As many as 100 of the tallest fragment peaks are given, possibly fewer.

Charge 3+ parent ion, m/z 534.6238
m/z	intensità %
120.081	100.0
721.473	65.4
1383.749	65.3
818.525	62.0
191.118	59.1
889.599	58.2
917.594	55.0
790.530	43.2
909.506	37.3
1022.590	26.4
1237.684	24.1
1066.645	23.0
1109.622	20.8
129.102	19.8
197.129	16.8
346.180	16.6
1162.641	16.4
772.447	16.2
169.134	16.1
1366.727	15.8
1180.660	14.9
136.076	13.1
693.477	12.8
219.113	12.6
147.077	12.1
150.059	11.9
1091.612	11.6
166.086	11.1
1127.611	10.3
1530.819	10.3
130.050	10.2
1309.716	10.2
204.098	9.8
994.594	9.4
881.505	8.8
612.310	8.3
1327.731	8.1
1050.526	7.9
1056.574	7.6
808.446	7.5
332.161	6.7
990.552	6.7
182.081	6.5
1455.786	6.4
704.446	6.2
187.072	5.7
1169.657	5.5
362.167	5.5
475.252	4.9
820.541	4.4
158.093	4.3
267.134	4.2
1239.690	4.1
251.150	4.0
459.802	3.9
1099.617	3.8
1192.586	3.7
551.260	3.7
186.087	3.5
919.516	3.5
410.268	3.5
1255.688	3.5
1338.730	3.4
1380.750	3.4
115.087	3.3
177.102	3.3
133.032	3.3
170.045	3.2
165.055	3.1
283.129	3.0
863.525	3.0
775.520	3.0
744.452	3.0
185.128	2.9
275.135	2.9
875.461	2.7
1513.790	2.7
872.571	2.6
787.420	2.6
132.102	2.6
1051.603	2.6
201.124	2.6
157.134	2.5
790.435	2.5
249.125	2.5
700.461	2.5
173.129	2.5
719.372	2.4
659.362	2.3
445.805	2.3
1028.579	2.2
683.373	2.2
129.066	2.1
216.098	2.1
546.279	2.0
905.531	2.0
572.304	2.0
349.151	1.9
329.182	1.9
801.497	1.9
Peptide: AFGFQGRLLHLSAGQ 0.99
Calculated mass: 1600.8474 Da
Precursor error: +1.3 ppm
Backbone bonds with an ion: 9 of 14
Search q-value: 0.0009
Protein's organism: Homo sapiens
Measured neutral mass: 1600.850 Da
Order not fixed by the main ion series: G3-Q5, G6-L9
What each peak is:
m/z 120.081: imm. F
m/z 1383.749: y13
m/z 191.118: a2
m/z 1162.641: y11-NH3
m/z 1366.727: y13-NH3
m/z 219.113: b2
m/z 147.077: y1
m/z 1127.611: b10
m/z 1530.819: y14
m/z 130.050: y1-NH3
m/z 1309.716: b12-H2O
m/z 204.098: y2
m/z 612.310: y6
m/z 1327.731: b12
m/z 990.552: b9
m/z 1455.786: b14
m/z 187.072: y2-NH3
m/z 362.167: y4
m/z 475.252: y5
m/z 1099.617: a10
m/z 551.260: b5
m/z 186.087: y2-H2O
m/z 1380.750: b13-H2O
m/z 275.135: y3
m/z 1513.790: y14-NH3
m/z 1051.603: y10
m/z 683.373: y13-H2O++
m/z 129.066: y1-H2O
m/z 216.098: int. SAG
m/z 329.182: int. LSAG

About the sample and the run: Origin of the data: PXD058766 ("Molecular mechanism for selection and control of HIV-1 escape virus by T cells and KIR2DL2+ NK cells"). The study covers Homo sapiens and Human immunodeficiency virus 1. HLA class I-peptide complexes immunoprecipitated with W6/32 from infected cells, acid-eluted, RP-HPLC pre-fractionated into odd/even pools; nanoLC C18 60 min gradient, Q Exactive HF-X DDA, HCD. Recorded for this sample: strain: CD4.221-C*12:02; material: B lymphoblastoid cells; treatment: HIV-1 NL4-3 PolV472A infection; genotype: virus Pol V472A mutant; time: 3 days post infection; extract: HLA class I peptides (W6/32 immunoprecipitation); fraction: even fraction pool. Peptides analyzed as is, no protease digest.